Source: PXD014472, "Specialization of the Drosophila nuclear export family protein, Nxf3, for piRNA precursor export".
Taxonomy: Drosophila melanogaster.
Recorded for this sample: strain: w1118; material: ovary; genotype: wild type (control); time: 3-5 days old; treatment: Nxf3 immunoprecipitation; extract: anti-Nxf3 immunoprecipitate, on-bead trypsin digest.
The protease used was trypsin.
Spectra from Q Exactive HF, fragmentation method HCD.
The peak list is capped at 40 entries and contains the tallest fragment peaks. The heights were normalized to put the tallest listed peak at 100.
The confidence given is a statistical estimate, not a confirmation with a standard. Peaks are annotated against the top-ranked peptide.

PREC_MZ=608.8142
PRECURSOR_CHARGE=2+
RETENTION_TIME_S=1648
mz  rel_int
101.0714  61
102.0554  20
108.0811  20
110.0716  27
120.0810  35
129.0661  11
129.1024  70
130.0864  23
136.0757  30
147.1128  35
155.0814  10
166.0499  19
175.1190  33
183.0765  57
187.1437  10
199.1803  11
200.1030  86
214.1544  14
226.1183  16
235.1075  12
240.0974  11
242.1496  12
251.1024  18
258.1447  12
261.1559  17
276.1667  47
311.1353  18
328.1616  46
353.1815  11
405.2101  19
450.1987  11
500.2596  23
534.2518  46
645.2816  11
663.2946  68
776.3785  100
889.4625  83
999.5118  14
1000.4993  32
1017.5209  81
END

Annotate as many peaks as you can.
ion	m/z
immonium Q	101.07
immonium E	102.06
y1+	175.12
b2-NH3+	183.08
b2+	200.10
QL-CO internal	214.15
QL internal	242.15
y2+	276.17
b3-NH3+	311.14
b3+	328.16
y3+	405.21
y8-H2O++	500.26
y4+	534.25
y5-H2O+	645.28
y5+	663.29
y6+	776.38
y7+	889.46
y8-H2O+	999.51
y8-NH3+	1000.50
y8+	1017.52

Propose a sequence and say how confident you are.
#1 AQQLLEEETR (high, 99%)

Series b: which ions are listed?
b2 and b3.

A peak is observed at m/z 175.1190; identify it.
The peak at m/z 175.1190 is assigned to y1+, which represents the last residue (R), charge 1+.